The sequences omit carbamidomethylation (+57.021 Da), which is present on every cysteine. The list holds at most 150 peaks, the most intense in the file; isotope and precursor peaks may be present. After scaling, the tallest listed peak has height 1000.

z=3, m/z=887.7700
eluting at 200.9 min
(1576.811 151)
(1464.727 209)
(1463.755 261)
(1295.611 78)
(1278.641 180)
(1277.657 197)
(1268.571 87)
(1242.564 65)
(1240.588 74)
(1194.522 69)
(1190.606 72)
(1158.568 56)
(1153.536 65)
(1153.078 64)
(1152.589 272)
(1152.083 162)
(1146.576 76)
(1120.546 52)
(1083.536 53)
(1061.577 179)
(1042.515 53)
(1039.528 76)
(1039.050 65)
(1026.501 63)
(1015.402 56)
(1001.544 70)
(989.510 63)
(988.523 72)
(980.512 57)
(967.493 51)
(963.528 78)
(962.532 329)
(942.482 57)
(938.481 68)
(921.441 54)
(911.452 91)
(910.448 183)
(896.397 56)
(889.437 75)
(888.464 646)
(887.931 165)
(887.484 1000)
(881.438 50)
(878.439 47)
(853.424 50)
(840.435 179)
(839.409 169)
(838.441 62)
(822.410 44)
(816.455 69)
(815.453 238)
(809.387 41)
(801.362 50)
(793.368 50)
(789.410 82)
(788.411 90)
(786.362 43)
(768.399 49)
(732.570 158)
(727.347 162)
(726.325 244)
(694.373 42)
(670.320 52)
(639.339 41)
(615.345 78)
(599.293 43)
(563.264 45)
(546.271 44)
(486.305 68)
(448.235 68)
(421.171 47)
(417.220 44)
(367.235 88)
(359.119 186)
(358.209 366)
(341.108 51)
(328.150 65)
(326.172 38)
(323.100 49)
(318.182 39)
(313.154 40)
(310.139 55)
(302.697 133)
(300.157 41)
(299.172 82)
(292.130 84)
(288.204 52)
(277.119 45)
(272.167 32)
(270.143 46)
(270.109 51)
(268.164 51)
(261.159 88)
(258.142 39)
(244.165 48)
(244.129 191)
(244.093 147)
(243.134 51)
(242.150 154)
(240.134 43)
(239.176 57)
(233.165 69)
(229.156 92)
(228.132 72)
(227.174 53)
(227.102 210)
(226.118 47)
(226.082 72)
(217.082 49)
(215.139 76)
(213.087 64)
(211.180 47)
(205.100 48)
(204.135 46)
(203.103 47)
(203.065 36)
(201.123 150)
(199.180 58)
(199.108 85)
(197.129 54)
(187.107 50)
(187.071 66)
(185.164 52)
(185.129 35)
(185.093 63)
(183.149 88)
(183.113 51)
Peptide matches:
- (+42.01)-GGSDPETTGIQIWSEVFTVEKPGGK (high)
Formula: C118H181N29O41 | Monoisotopic mass: 2660.2970 Da | Precursor mass error: -3.3 ppm | Matched intensity: 29% | Bonds covered: 15 of 24 | From protein: Atlastin-3 (ATL3, Q6DD88) | Taxon: Homo sapiens | Precursor neutral mass: 2660.288 Da
Explained peaks: 204.135 (y2), 261.159 (y3), 358.209 (y4), 486.305 (y5), 615.345 (y6), 815.453 (y8), 962.532 (y9), 1061.577 (y10), 1277.657 (y12), 639.339 (y12(2+)), 1463.755 (y13), 1576.811 (y14), 988.523 (y18(2+)), 1039.050 (y19(2+)), 1152.083 (y21(2+)), 244.093 (b3), 359.119 (b4), 187.107 (y2-17), 244.129 (y3-17), 299.172 (y6-18(2+)), 226.082 (b3-18), 341.108 (b4-18), 310.139 (int PET-18), 328.150 (int PET), 816.455 (y8+i), 963.528 (y9+i), 1152.589 (y21(2+)+i)

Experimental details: Material from Homo sapiens was analysed. The enzyme used for digestion was trypsin. Fragmentation = HCD.